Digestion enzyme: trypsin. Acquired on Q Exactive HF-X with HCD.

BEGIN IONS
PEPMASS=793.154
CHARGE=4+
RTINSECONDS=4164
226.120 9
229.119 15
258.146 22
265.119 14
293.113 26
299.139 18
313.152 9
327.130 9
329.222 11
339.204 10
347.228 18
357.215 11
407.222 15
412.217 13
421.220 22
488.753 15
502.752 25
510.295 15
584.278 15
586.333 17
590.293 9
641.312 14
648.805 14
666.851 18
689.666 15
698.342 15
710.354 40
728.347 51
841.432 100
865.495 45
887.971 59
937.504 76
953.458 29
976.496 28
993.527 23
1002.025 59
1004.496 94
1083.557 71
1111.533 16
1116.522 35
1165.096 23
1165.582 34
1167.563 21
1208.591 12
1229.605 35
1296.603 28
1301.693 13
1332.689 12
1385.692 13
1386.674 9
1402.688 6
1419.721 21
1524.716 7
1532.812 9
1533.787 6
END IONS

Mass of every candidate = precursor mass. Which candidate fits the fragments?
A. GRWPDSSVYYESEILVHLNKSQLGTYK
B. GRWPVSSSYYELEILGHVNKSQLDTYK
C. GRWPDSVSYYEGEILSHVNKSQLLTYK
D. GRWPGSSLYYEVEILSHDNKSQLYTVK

D, that is, GRWPGSSLYYEVEILSHDNKSQLYTVK. The b and y ions that match come to 1 for A, 3 for B, 1 for C and 24 for D.

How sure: high
Fragment ions: int(EV) (229.119); int(YT) (265.119); int(YE) (293.113); y3-H2O (329.222); y3 (347.228); b8-H2O++ (412.217); b8++ (421.220); b9++ (502.752); y4 (510.295); b10++ (584.278); b6 (641.312); b11++ (648.805); y11++ (666.851); b12++ (698.342); b7 (728.347); b8 (841.432); y15++ (887.971); y16++ (937.504); a9 (976.496); y17++ (1002.025); b9 (1004.496); y18++ (1083.557); y19++ (1165.096); b10 (1167.563); b11 (1296.603); y11 (1332.689); y24++ (1385.692); y12-NH3 (1402.688); y12 (1419.721); b13 (1524.716); y13 (1532.812)